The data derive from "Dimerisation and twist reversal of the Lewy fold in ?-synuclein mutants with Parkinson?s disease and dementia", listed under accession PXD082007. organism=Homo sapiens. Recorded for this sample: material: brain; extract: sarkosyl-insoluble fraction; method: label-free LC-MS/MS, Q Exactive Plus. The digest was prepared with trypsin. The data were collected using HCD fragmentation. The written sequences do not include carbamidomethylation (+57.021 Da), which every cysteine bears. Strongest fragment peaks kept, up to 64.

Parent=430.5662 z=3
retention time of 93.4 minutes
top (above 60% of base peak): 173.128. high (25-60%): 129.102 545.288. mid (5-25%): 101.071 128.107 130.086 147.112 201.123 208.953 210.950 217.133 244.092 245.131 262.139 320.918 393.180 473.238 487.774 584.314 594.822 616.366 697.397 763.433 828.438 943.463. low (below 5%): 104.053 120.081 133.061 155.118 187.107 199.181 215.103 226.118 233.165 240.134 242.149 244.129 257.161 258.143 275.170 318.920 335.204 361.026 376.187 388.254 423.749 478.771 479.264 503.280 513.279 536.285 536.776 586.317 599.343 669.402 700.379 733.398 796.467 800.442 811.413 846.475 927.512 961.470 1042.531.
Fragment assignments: 147.112 is y1; 262.139 is y2; 393.180 is y3; 733.398 is y6; 423.749 is y7^2; 487.774 is y8^2; 545.288 is y9^2; 594.822 is y10^2; 201.123 is b2; 129.102 is y1-H2O; 130.086 is y1-NH3; 244.129 is y2-H2O; 478.771 is y8-H2O^2; 479.264 is y8-NH3^2; 536.285 is y9-H2O^2; 536.776 is y9-NH3^2; 173.128 is a2; 187.107 is int. VD-CO; 215.103 is int. VD; 242.149 is int. QI; 244.092 is int. DQ; 245.131 is int. IM; 513.279 is int. DQIR; 101.071 is imm. Q; 104.053 is imm. M
Rank 1: TVDQIRAIMDK (confidence 99%)
PTMs: none; Theoretical neutral mass: 1288.6809 Da; Precursor error: -3.2 ppm; Intensity explained: 63%; Cleavages seen: 8 of 10; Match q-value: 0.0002; Taxon: Homo sapiens; Measured neutral mass: 1288.677 Da; Peptide ends: one end was not made by the enzyme; Stretches of unproven order: R6-I8